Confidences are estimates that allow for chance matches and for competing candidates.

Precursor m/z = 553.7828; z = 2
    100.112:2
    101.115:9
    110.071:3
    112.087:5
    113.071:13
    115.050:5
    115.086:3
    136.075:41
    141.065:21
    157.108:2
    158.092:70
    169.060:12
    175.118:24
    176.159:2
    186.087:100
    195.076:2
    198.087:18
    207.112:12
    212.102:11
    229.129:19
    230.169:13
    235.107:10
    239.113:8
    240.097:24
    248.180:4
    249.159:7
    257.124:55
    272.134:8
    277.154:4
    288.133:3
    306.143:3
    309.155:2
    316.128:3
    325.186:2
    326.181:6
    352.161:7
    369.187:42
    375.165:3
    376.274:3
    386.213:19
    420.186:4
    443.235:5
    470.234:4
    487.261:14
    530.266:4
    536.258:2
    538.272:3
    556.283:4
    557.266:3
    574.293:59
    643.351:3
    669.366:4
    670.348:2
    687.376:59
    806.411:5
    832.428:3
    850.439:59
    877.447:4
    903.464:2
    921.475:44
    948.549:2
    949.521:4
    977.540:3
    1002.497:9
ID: NAAYLSTPNR - 99%
Modified residues: none; From protein: Uncharacterized protein (NEMVEDRAFT_v1g243534, A7S8C3); Residues: 99-108
Assigned peaks: 186.09: b2 | 158.09: a2 | 574.29: y5 | 850.44: y7 | 687.38: y6 | 257.12: b3 | 921.48: y8 | 369.19: y3-NH3 | 136.08: Y immonium | 175.12: y1 | 240.10: b3-NH3 | 386.21: y3 | 229.13: a3 | 487.26: y4 | 207.11: internal-AY-CO | 169.06: b2-NH3 | 212.10: internal-PN | 235.11: internal-AY | 239.11: b3-H2O | 272.13: y2-NH3 | 249.16: internal-YL-CO | 112.09: R-NH3 immonium | 470.23: y4-NH3 | 277.15: internal-YL | 669.37: y6-H2O | 556.28: y5-H2O | 420.19: b4 | 832.43: y7-H2O | 557.27: y5-NH3 | 306.14: internal-AAY | 903.46: y8-H2O | 670.35: y6-NH3 | 157.11: y1-H2O

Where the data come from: Source organism: Nematostella vectensis. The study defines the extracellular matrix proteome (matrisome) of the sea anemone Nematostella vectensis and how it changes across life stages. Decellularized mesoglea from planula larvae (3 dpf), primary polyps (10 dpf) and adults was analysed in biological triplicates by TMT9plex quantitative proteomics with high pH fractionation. For digestion, trypsin was used. Data were collected on Q Exactive.